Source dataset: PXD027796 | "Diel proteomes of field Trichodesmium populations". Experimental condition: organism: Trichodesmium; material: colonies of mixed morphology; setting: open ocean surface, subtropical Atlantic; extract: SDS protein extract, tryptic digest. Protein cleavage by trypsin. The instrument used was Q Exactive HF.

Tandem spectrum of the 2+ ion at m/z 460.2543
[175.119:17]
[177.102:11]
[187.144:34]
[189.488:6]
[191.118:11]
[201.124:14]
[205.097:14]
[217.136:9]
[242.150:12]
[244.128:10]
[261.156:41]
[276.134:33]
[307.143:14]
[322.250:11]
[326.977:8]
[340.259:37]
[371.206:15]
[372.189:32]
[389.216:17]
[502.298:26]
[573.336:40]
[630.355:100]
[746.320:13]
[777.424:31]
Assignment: no peptide assigned